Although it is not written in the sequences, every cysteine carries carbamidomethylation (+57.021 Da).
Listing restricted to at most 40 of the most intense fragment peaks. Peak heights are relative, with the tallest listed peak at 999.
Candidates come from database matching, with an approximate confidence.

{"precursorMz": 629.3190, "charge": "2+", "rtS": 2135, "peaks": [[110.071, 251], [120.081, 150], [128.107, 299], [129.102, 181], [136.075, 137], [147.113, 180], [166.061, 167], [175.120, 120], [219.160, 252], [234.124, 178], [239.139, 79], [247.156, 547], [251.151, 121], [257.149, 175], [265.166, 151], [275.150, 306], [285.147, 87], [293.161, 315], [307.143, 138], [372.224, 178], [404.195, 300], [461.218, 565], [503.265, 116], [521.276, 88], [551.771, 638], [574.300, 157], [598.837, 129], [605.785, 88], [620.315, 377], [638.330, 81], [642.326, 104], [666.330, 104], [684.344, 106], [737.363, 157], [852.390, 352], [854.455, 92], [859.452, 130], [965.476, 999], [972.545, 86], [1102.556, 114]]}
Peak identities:
110.071 immonium H
128.107 a1
129.102 y1-H2O
136.075 immonium Y
147.113 y1
251.151 HL internal
265.166 a2
275.150 b2-H2O
293.161 b2
307.143 y2
404.195 y3
461.218 y4
503.265 b4-H2O
521.276 b4
551.771 y9++
574.300 y5
620.315 precursor-H2O++
666.330 b5-H2O
684.344 b5
737.363 y6
852.390 y7
965.476 y8
Plausible peptides:
1) [Acetyl]-LHLDYIGPCK (near certain, 99%)
Modified residues: acetylation on the N-terminus
Chemical formula: C57H88N14O16S
Theoretical neutral mass: 1256.6223 Da
Precursor error: +0.9 ppm
Bond coverage: 9 of 9
Protein's organism: Homo sapiens
Order not shown by the fragments: none

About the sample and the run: The sample was taken from Homo sapiens. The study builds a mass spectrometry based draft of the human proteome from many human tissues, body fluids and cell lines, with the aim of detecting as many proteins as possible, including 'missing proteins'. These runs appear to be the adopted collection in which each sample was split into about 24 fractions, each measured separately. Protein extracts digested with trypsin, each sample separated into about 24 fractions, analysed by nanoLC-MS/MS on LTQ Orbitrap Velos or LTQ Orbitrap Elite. The digestion used trypsin. Fragmentation = HCD.